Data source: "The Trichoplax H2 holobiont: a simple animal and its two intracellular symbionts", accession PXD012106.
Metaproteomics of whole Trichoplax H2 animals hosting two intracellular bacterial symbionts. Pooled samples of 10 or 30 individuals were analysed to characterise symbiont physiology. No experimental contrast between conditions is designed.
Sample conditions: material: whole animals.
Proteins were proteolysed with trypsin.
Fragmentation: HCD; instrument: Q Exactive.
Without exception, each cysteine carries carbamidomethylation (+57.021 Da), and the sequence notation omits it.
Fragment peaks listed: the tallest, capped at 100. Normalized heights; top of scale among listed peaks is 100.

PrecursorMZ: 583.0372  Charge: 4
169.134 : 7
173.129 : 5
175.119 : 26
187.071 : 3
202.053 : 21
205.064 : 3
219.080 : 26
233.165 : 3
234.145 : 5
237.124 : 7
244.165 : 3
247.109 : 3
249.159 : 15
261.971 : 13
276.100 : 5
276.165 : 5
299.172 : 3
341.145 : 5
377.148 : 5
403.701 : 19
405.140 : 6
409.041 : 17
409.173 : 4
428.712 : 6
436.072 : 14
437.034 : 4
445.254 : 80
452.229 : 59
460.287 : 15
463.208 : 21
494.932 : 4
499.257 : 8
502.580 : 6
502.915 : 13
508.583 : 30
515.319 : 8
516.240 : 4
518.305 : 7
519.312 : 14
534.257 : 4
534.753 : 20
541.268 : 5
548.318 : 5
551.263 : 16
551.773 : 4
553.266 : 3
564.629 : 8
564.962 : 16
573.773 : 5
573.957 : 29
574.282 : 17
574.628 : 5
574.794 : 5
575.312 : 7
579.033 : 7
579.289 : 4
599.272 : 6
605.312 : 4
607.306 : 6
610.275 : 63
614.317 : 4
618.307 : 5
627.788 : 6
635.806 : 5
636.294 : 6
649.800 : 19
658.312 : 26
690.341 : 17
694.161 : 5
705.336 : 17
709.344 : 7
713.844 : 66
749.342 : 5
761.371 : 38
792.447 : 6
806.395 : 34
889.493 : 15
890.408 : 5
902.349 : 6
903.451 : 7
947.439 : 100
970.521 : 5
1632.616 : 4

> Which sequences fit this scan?
RPCGQTRPDETKPPVFGACR
Conf.: 0.99

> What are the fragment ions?
y1 = 175.119 | y7²⁺ = 403.701 | b7²⁺ = 428.712 | y8²⁺ = 452.229 | y4 = 463.208 | b13³⁺ = 508.583 | b9²⁺ = 534.753 | b15³⁺ = 573.957 | b5 = 599.272 | y5 = 610.275 | b11²⁺ = 649.800 | b12-NH3²⁺ = 705.336 | y6 = 709.344 | b12²⁺ = 713.844 | y7 = 806.395 | y8 = 903.451

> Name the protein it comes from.
Fumarylacetoacetase (TRIADDRAFT_49733, B3RHY9, Trichoplax adhaerens), residues 175 to 194.

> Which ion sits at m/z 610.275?
m/z 610.275: y5, the last 5 residues (FGACR), charge 1+.

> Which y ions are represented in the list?
y1, y4, y5, y6, y7 and y8.